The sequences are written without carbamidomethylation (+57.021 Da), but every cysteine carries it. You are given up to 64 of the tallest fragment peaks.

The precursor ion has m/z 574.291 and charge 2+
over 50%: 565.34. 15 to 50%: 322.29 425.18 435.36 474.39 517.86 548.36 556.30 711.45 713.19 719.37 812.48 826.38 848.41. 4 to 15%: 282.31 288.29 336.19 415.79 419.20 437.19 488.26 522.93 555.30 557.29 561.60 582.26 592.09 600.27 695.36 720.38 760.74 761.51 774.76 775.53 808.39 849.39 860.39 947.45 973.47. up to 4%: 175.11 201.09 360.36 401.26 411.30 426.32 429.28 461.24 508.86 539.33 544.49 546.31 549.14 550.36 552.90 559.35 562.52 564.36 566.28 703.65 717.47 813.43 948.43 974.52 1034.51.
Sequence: DGYTYILFR - 99%
Modified residues: none
Monoisotopic mass: 1146.5710 Da
Explained intensity: 49%
Bonds covered: 7 of 8
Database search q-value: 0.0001
Precursor neutral mass: 1146.567 Da
Peak identities:
y1 175.11
y2 322.29
y3 435.36
y4 548.36
y5 711.45
y6 812.48
y7(2+) 488.26
b3 336.19
b4 437.19
b5 600.27
b6 713.19
b7 826.38
b8 973.47
b4-18 419.20
b5-18 582.26
b6-18 695.36
b7-18 808.39
precursor-18(2+) 565.34
y6 isotope 813.43
b8 isotope 974.52

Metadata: Sample: Magallana gigas. The sample: material: gill mitochondria; extract: phosphoprotein-enriched mitochondrial proteins. The protein sample was treated with trypsin for digestion. Expect fragment mass errors of up to 0.5 m/z.